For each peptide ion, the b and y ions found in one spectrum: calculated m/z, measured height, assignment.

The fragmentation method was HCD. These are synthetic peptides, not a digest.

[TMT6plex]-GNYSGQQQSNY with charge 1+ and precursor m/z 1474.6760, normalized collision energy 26
401.235 : 8 b2
564.298 : 22 b3
651.330 : 29 b4
708.351 : 13 b5
836.410 : 64 b6
964.469 : 77 b7
1092.527 : 100 b8
1179.559 : 57 b9
1293.602 : 83 b10

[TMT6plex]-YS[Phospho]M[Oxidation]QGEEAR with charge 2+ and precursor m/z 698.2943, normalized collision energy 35
175.119 : 38 y1
246.156 : 100 y2
375.199 : 25 y3
393.234 : 27 b1
504.241 : 3 y4
560.232 : 8 b2
561.263 : 15 y5
835.326 : 1 b4
836.357 : 8 y7
892.347 : 1 b5
1003.355 : 1 y8
1021.390 : 3 b6
1150.432 : 5 b7
1221.470 : 2 b8

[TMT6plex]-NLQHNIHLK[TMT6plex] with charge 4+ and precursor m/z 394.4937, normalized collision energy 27
245.184 : 9 y2^2+
313.713 : 21 y3^2+
330.873 : 20 y6^3+
344.213 : 44 b1
361.711 : 15 b4^2+
362.872 : 17 b7^3+
370.255 : 4 y4^2+
373.559 : 4 y7^3+
376.276 : 100 y1
400.566 : 3 b8^3+
418.732 : 49 b5^2+
427.276 : 25 y5^2+
457.297 : 36 b2
475.274 : 31 b6^2+
489.360 : 56 y2
495.806 : 66 y6^2+
543.804 : 25 b7^2+
585.356 : 23 b3
626.419 : 14 y3
739.503 : 4 y4
836.458 : 2 b5
853.546 : 3 y5

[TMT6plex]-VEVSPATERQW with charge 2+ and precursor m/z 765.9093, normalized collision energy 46
205.097 : 7 y1
329.239 : 44 b1
333.156 : 5 y2
458.281 : 100 b2
489.257 : 18 y3
537.272 : 1 y9^2+
557.350 : 43 b3
599.835 : 4 b9^2+
618.299 : 4 y4
644.382 : 60 b4
719.347 : 4 y5
741.434 : 3 b5
790.384 : 1 y6
812.472 : 15 b6
887.437 : 16 y7
913.519 : 3 b7
974.469 : 4 y8
1042.562 : 4 b8
1073.537 : 7 y9
1202.580 : 6 y10

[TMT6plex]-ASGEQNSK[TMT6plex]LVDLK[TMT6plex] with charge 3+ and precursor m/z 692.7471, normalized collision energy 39
301.207 : 24 b1
376.276 : 39 y1
388.239 : 12 b2
445.261 : 7 b3
489.360 : 100 y2
574.303 : 19 b4
587.402 : 6 y6^2+
604.387 : 30 y3
630.851 : 35 b8^2+
687.393 : 47 b9^2+
702.362 : 9 b5
703.455 : 17 y4
736.927 : 18 b10^2+
751.969 : 8 y9^2+
794.441 : 84 b11^2+
816.405 : 6 b6
850.983 : 7 b12^2+
888.517 : 16 y12^2+
903.437 : 7 b7

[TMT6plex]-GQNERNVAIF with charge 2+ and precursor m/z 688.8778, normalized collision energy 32
166.086 : 9 y1
279.170 : 11 y2
287.192 : 6 b1
407.722 : 17 b5^2+
464.744 : 17 b6^2+
514.278 : 24 b7^2+
529.293 : 7 b3
549.796 : 100 b8^2+
606.338 : 91 b9^2+
658.336 : 20 b4
719.420 : 15 y6
1027.548 : 6 b7
1090.564 : 6 y9
1098.585 : 19 b8

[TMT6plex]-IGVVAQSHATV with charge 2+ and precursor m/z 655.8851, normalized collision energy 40
110.071 : 100 immonium H
219.134 : 2 y2
343.254 : 10 b1
400.276 : 11 b2
427.230 : 2 y4
499.344 : 33 b3
511.303 : 8 b8^2+
546.822 : 3 b9^2+
597.346 : 1 b10^2+
598.413 : 46 b4
669.450 : 33 b5
797.508 : 33 b6
884.540 : 32 b7

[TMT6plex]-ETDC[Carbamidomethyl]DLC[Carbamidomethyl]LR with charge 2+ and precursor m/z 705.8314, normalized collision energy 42
175.119 : 100 y1
288.203 : 19 y2
359.213 : 45 b1
448.234 : 13 y3
460.260 : 14 b2
561.318 : 97 y4
575.287 : 54 b3
676.345 : 5 y5
735.318 : 9 b4
836.375 : 33 y6
850.345 : 87 b5
951.402 : 4 y7
963.429 : 12 b6
1052.450 : 9 y8
1123.460 : 4 b7